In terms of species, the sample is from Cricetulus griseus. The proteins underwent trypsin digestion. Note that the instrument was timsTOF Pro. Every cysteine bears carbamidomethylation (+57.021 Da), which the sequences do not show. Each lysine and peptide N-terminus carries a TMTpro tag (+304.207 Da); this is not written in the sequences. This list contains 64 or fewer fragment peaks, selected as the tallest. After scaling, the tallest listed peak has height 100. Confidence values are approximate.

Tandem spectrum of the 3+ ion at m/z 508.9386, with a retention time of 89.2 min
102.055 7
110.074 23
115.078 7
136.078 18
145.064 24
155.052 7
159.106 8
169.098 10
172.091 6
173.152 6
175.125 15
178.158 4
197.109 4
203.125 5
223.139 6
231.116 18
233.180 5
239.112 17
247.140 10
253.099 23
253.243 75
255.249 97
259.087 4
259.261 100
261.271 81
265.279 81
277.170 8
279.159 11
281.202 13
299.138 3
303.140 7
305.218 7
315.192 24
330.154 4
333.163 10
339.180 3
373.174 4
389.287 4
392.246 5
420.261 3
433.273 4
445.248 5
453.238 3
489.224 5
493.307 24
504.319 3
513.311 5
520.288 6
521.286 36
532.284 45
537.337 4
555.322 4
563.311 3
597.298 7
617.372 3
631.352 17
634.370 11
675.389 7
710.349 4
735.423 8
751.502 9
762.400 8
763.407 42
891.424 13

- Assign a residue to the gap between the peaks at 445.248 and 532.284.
  The gap is 87.036, which matches serine (S), residue mass 87.032.

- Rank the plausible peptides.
  SELEMVSGNVR - high, 99%

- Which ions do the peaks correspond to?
  102.055,imm. E
392.246,b1+
445.248,y4+
521.286,b2+
532.284,y5+
631.352,y6+
634.370,b3+
762.400,y7+
763.407,b4+
891.424,y8+

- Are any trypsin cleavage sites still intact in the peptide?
  No, none.

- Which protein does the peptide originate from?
  Target of Myb protein 1 isoform X1 (Tom1, A0A9J7FQP2), residues 247 to 257.